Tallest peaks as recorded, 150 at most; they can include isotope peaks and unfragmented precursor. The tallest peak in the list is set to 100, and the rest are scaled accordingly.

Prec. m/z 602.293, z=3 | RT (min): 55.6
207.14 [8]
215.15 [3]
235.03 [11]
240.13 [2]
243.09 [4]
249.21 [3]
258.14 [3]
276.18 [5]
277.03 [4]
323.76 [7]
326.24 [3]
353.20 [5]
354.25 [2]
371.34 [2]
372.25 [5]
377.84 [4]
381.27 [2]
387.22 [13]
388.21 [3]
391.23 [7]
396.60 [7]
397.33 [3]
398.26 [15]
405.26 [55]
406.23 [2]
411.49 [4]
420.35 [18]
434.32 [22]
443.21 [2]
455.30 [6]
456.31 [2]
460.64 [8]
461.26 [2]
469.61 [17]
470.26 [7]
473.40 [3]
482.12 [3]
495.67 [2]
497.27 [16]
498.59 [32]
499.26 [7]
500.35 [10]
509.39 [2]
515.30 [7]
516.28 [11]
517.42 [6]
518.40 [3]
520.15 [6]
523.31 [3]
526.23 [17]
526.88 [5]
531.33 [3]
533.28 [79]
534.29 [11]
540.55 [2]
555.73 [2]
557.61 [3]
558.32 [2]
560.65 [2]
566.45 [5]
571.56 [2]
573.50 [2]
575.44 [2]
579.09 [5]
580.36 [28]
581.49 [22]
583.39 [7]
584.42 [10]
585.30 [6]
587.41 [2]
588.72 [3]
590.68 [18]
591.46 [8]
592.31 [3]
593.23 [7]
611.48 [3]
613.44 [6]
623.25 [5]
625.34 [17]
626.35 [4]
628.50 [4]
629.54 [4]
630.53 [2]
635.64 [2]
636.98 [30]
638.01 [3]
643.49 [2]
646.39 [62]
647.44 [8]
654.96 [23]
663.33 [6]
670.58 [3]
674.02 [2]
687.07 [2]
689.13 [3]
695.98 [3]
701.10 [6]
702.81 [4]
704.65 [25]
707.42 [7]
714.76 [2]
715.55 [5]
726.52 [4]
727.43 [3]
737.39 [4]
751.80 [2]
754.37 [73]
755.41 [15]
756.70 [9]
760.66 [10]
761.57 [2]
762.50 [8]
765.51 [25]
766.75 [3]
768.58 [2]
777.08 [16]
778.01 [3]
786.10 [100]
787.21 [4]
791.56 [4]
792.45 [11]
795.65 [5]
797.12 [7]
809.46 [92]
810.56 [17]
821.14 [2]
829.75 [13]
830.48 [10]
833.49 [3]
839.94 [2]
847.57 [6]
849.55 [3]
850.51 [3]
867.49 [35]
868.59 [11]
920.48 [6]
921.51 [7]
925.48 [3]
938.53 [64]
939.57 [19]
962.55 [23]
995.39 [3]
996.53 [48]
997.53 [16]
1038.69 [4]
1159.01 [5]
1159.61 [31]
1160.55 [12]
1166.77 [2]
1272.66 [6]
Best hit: AYYVQEIEYIQEEK
Certainty: 99%
Elemental formula: C83H121N17O28
Explained intensity: 69%
Backbone bonds with an ion: 11 of 13
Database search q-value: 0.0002
Stretches of unproven order: A1-Y2, E13-K14
Annotated peaks: [(207.14, "a2"), (235.03, "b2"), (276.18, "y2"), (387.22, "y3-H2O"), (398.26, "b3"), (405.26, "y3"), (406.23, "y3 iso1"), (434.32, "b7²⁺"), (469.61, "y7²⁺"), (497.27, "b4"), (498.59, "b8²⁺"), (515.30, "y4-H2O"), (516.28, "y4-NH3"), (526.23, "y8²⁺"), (533.28, "y4"), (534.29, "y4 iso1"), (580.36, "b9²⁺"), (590.68, "y9²⁺"), (625.34, "b5"), (626.35, "b5 iso1"), (636.98, "b10²⁺"), (646.39, "y5"), (647.44, "y5 iso1"), (654.96, "y10²⁺"), (704.65, "y11²⁺"), (737.39, "b6-NH3"), (754.37, "b6"), (755.41, "b6 iso1"), (765.51, "b12²⁺"), (777.08, "y12-H2O²⁺"), (786.10, "y12²⁺"), (792.45, "y6-NH3"), (809.46, "y6"), (810.56, "y6 iso1"), (867.49, "b7 or y13²⁺"), (938.53, "y7"), (939.57, "y7 iso1"), (996.53, "b8"), (997.53, "b8 iso1"), (1159.61, "b9"), (1160.55, "b9 iso1"), (1272.66, "b10")]

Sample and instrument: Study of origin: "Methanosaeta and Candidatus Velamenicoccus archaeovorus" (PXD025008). Conditions of this sample: run type: fraction series; organism: Methanosaeta and Candidatus Velamenicoccus archaeovorus (enrichment culture); material: cells; medium: methanogenic medium with limonene as carbon source; extract: 10 000 S pellet (10kS cells); fraction: gel slice 01. Protein cleavage by trypsin. Instrument: LTQ Orbitrap Velos, CID. Fragments were measured at unit resolution, so match them within 0.5 m/z.